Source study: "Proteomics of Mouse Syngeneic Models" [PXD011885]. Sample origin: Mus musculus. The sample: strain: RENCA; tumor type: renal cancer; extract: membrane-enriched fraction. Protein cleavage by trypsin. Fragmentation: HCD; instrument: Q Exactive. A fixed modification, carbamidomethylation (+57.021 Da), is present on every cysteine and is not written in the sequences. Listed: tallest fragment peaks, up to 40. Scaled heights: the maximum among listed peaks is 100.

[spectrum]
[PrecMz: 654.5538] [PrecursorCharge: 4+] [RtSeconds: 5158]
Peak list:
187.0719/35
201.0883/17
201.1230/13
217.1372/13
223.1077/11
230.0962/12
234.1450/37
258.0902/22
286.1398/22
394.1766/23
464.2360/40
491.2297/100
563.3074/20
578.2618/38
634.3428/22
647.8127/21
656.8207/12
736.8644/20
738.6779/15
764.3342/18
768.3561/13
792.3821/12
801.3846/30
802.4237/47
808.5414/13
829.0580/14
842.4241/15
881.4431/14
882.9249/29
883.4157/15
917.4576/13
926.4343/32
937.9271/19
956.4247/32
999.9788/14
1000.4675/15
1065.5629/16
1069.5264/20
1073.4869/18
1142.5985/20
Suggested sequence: GEVAEMFSYEESNPKDPAAVTESK
Estimated probability: 99%
PTMs: none | Error: +4.4 ppm | Share of listed intensity explained: 48% | Bond coverage: 14 of 23 | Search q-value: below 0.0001 | Protein match: H13 protein (H13, Q861Q5) | Location: 163-186 | Species: Mus musculus | Precursor neutral mass: 2614.186 Da | Order not fixed by the main ion series: G1-E2, A4-M6, E11-N13, P14-K15, P17-A18, T21-E22, S23-K24
Annotated peaks: 802.4237 = y8, 464.2360 = y4, 234.1450 = y2, 187.0719 = b2, 926.4343 = y17(2+), 801.3846 = y15(2+), 882.9249 = y16(2+), 634.3428 = y6, 286.1398 = b3, 563.3074 = y5, 736.8644 = y14(2+), 1142.5985 = y11, 764.3342 = b7, 201.0883 = internal AE, 999.9788 = y18(2+), 917.4576 = y9, 201.1230 = internal VT, 792.3821 = y15-H2O(2+)